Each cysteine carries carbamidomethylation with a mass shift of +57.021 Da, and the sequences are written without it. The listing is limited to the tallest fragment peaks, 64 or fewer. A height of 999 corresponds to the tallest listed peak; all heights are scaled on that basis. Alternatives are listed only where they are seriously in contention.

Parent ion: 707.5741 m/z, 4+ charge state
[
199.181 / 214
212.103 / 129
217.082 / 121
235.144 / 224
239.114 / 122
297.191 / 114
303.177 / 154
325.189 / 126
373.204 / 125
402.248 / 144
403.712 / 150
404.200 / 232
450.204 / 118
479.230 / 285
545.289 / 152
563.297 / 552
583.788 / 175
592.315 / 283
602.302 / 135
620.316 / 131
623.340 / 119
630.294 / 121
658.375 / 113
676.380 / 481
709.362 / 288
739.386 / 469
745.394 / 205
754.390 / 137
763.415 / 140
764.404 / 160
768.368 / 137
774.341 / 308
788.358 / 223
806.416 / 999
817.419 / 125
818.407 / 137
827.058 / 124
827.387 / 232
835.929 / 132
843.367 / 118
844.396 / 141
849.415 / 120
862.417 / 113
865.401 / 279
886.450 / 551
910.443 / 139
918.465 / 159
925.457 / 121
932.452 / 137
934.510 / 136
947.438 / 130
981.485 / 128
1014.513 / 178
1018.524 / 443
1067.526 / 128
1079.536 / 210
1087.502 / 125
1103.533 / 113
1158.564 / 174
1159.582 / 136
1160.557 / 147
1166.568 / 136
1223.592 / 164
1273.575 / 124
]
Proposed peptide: unidentified
Precursor neutral mass: 2826.267 Da

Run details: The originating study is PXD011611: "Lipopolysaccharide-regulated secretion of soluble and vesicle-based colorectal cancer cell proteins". The sample was obtained from Homo sapiens. Experimental condition: health: colorectal cancer. The digest was prepared with trypsin. Mass spectrometer: Q Exactive. Fragmentation method: HCD.